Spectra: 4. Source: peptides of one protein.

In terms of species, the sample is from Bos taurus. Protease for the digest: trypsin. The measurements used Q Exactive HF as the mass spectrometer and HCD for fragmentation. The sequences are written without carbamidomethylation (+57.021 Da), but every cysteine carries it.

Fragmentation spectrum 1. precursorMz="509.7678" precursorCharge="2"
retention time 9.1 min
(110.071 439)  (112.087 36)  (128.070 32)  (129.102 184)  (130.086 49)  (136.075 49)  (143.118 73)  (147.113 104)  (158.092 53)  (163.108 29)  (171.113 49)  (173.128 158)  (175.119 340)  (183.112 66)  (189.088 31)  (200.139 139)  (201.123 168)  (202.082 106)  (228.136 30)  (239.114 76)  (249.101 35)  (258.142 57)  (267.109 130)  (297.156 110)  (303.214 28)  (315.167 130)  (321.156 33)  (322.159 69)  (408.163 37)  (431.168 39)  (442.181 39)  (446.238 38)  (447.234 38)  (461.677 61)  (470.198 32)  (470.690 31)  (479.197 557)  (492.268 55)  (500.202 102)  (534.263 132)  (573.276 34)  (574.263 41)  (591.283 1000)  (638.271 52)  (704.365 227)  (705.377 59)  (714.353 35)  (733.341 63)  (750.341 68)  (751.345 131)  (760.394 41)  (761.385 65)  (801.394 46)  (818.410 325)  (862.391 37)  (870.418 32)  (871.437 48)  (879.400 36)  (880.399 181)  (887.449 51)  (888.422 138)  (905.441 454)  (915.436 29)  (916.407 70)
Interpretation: ISNIGSNSAR
Est. probability: 0.99
Runners-up: none
Ion assignments:
y6: 591.283
y9: 905.441
y1: 175.119
y8: 818.410
y7: 704.365
b2: 201.123
a2: 173.128
y9-NH3: 888.422
y5: 534.263
b3: 315.167
b3-H2O: 297.156
int(SN): 202.082
int(IG-CO): 143.118
b2-H2O: 183.112
int(IGS): 258.142
y1-NH3: 158.092
int(IG): 171.113
y6-NH3: 574.263
y4: 447.234
imm(R-NH3): 112.087
y6-H2O: 573.276

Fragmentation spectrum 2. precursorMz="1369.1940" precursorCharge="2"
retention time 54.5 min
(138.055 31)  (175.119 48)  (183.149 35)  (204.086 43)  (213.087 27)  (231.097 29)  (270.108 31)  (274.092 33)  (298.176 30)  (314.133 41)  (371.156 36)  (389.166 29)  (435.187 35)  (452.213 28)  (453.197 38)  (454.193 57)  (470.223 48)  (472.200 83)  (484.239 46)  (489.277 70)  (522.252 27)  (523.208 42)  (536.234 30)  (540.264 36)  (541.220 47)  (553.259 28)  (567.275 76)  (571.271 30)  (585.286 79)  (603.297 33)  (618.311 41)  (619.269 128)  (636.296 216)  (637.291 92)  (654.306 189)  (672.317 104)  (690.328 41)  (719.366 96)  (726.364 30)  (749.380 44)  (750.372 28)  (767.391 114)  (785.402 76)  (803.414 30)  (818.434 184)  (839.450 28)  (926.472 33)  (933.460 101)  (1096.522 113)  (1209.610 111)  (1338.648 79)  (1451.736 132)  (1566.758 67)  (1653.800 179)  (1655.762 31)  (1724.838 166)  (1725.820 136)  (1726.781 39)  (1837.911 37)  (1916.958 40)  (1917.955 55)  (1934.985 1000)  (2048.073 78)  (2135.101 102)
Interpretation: GTETTLSLPIASDLELYDVTENSLR
Est. probability: 0.99
Runners-up: none
Ion assignments:
y17: 1934.985
y7: 818.434
y14: 1653.800
y15: 1724.838
y12: 1451.736
y9: 1096.522
y10: 1209.610
b7-H2O: 672.317
y19: 2135.101
y8: 933.460
y6: 719.366
b5-H2O: 472.200
y11: 1338.648
b6-H2O: 585.286
b8-H2O: 785.402
y4: 489.277
y13: 1566.758
y17-NH3: 1917.955
y1: 175.119
int(PIASD): 484.239
b7: 690.328
y5: 618.311
y17-H2O: 1916.958
y16: 1837.911
b4-H2O: 371.156
b6: 603.297
b3-H2O: 270.108
y12^2: 726.364
b8: 803.414
int(SLP): 298.176
int(TE): 231.097
b4: 389.166
int(TE-H2O): 213.087

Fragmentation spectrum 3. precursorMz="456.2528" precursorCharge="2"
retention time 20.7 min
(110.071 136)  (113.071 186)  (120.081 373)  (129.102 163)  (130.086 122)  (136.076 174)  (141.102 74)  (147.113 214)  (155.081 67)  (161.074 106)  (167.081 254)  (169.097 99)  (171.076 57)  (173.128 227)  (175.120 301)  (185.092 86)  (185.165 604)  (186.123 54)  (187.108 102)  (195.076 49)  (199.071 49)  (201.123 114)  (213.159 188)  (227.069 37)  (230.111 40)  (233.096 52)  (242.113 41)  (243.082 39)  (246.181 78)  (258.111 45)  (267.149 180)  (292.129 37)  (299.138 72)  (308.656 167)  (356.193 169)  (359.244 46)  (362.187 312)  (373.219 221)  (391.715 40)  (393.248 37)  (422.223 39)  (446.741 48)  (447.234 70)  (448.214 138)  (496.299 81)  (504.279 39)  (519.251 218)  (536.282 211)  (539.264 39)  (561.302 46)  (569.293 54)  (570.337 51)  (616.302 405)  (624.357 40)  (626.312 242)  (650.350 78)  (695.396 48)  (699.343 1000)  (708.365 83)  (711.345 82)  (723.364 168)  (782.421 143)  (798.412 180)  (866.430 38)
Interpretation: IVYYPTR
Est. probability: 0.99
Runners-up: none
Ion assignments:
y5: 699.343
a2: 185.165
y1: 175.120
y3: 373.219
y4-NH3: 519.251
y4: 536.282
b2: 213.159
y6: 798.412
imm(Y): 136.076
y3-NH3: 356.193

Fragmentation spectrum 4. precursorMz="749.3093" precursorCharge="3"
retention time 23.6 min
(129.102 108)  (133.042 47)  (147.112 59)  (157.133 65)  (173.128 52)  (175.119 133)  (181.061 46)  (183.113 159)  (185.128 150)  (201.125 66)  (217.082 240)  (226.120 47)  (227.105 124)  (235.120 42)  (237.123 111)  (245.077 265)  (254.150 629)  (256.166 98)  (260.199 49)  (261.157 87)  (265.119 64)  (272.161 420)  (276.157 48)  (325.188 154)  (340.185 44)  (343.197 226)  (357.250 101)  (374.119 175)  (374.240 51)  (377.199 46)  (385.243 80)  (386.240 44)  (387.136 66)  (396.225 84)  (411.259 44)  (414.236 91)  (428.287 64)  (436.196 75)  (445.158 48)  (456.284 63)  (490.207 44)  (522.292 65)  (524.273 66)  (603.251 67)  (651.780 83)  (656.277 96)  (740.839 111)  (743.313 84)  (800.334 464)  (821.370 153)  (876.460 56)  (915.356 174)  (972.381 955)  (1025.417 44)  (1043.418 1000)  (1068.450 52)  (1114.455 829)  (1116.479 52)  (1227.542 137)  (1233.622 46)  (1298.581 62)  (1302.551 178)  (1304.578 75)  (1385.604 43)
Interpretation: DEEACPELPHACSCSEINK
Est. probability: 0.99
Runners-up: none
Ion assignments:
b2: 245.077
a2: 217.082
y11: 1302.551
b3: 374.119
y14^2: 821.370
y1-H2O: 129.102
y2: 261.157
parent-H2O^3: 743.313
y11^2: 651.780
y10^2: 603.251
y1: 147.112
y9: 1068.450
y3: 374.240
b4: 445.158
imm(C(cam)): 133.042
y8-H2O^2: 490.207
Likely interfering peptide: LSALAAGDGSGYTCR [z=2] - y1 175.119, b2 201.125, b3 272.161, b4 385.243, y3 436.196, b5 456.284, y5 656.277, y7 800.334, y8 915.356, y9 972.381, y10 1043.418, y11 1114.455, y12 1227.542, y13 1298.581, y14 1385.604

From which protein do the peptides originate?
Collagen alpha-1(XIV) chain (COL14A1, E1BA17).